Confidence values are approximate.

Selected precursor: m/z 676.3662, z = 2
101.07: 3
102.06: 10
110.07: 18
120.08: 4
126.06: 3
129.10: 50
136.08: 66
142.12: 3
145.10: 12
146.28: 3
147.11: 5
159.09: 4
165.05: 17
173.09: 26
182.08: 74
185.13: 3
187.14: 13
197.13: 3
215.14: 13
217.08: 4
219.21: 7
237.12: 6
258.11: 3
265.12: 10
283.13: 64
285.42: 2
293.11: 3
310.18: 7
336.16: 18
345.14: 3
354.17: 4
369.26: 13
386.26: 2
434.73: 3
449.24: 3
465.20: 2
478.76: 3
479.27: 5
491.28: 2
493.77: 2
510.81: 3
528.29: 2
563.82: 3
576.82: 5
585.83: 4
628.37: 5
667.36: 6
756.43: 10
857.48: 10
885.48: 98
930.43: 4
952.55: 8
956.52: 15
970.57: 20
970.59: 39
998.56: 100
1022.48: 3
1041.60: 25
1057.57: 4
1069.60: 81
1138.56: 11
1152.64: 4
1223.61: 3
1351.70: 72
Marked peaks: 998.56: b8; 885.48: b7; 1069.60: b9; 182.08: y1; 136.08: immonium Y; 283.13: y2; 173.09: internal AT; 1041.60: a9; 970.57: a8; 336.16: y3-18; 145.10: internal AT-28; 102.06: immonium E; 265.12: y2-18; 857.48: a7; 756.43: b6; 667.36: prec-18^2; 628.37: b5; 576.82: b10-18^2; 354.17: y3; 585.83: b10^2; 1152.64: b10-18; 434.73: b7-17^2; 258.11: internal EQ; 101.07: immonium Q; 449.24: y4-18; 1223.61: y10; 185.13: internal IA; 386.26: b3; 491.28: b8-17^2
Top candidate: KTRLEQEIATY [99%]
Molecular formula: C59H98N16O20 | Calculated monoisotopic mass: 1350.7143 Da | Mass error: +2.6 ppm | Share of listed intensity explained: 65% | Bond coverage: 8 of 10 | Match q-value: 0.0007

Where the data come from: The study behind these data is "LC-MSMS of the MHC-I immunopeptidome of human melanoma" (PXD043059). Source organism: Homo sapiens. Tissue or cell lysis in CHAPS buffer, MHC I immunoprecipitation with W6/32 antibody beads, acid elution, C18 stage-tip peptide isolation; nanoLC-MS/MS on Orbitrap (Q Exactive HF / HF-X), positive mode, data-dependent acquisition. Experimental condition: extract: MHC class I immunoprecipitated peptides. Protease digestion: not performed.